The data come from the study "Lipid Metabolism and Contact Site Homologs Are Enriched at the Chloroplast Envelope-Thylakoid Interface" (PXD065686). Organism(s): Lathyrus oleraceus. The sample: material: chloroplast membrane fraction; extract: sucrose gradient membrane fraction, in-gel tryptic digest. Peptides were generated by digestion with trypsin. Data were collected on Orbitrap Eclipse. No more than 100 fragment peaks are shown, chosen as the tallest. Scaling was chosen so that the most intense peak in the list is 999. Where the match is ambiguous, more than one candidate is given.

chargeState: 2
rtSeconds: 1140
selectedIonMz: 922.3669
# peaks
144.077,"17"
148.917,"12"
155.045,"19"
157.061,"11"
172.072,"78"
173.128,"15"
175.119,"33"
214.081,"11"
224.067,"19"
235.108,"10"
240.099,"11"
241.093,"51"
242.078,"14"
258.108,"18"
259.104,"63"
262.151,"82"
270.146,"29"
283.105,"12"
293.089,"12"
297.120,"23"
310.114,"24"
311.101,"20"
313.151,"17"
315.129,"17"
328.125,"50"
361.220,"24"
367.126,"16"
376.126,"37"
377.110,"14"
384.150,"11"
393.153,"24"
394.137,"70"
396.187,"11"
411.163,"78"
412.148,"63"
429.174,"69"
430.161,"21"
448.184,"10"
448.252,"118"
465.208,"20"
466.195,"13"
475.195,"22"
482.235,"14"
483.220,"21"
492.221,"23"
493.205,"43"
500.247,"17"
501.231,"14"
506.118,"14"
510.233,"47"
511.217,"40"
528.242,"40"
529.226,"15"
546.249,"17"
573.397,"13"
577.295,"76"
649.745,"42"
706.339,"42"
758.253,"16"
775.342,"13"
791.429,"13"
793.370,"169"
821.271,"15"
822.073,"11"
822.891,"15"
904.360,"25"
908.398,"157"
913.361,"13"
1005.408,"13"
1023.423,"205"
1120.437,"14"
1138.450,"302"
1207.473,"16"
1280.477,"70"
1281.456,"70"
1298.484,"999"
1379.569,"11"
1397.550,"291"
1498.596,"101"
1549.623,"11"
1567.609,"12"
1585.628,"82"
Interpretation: NGSSTVC(cam)DDDSEESVSR (0.99)
Formula: C68H110N22O36S
Calculated monoisotopic mass: 1842.7174 Da
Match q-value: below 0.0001
Protein: Protoporphyrinogen oxidase (KIW84_035326, A0A9D4Y5T2)
Position in protein: 142-158
Stretches of unproven order: N1-G2
What each peak is:
144.077 → a2+
155.045 → b2-NH3+
172.072 → b2+
175.119 → y1+
241.093 → b3-H2O+
242.078 → b3-NH3+
259.104 → b3+
262.151 → y2+
328.125 → b4-H2O+
361.220 → y3+
429.174 → b5-H2O+
430.161 → b5-NH3+
448.184 → internal STVC(cam)
448.252 → y4+
506.118 → internal C(cam)DDD
528.242 → b6-H2O+
529.226 → b6-NH3+
546.249 → b6+
577.295 → y5+
649.745 → y11++
706.339 → y6+
793.370 → y7+
908.398 → y8+
913.361 → precursor-H2O++
1005.408 → y9-H2O+
1023.423 → y9+
1120.437 → y10-H2O+
1138.450 → y10+
1280.477 → y11-H2O+
1281.456 → y11-NH3+
1298.484 → y11+
1397.550 → y12+
1498.596 → y13+
1567.609 → y14-H2O+
1585.628 → y14+